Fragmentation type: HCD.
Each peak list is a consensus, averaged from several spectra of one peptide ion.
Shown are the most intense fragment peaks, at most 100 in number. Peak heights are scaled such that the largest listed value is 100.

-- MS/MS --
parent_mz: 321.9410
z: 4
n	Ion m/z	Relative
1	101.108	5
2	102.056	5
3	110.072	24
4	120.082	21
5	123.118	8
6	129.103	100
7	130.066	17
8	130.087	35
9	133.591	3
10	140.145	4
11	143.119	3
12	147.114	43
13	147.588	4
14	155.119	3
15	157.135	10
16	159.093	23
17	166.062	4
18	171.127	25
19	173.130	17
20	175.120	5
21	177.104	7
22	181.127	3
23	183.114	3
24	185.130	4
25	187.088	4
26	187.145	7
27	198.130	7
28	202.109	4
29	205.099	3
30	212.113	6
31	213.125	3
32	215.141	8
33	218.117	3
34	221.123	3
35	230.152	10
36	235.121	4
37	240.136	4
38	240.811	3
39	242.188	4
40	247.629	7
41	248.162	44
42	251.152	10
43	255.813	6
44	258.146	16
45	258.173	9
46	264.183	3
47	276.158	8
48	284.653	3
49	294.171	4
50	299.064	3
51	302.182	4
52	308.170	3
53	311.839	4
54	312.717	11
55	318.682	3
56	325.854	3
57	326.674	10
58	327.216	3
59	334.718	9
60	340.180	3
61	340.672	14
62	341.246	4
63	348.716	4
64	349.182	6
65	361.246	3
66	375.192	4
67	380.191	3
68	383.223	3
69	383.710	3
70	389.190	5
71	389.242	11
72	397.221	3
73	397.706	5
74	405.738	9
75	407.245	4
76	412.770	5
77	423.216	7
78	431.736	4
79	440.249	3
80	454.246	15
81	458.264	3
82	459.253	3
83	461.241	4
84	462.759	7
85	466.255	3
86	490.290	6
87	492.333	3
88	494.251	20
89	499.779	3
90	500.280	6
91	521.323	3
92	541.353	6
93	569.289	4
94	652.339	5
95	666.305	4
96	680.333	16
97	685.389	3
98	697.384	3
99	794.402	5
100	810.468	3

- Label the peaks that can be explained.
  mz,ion
101.108,K immonium
110.072,H immonium
120.082,F immonium
129.103,y1-H2O
130.087,y1-NH3
147.114,y1
181.127,y3 2+
230.152,y2-H2O
242.188,b2
248.162,y2
308.170,int. LHG
348.716,b6 2+
361.246,y3
397.221,y7 2+
405.738,b7 2+
454.246,b8-NH3 2+
458.264,y4-NH3
462.759,b8 2+
492.333,b4
810.468,b7

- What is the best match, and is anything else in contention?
  LKLHGFNNLTK 99%

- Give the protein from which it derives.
  S-adenosylmethionine decarboxylase proenzyme (speD, P0A7F6), residues 4 to 14.

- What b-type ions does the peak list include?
  b2, b4, b6, b7 and b8.

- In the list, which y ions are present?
  y1, y2, y3 and y7.

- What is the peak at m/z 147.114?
  m/z 147.114 is assigned as y1, that is, the last residue (K), charge 1+.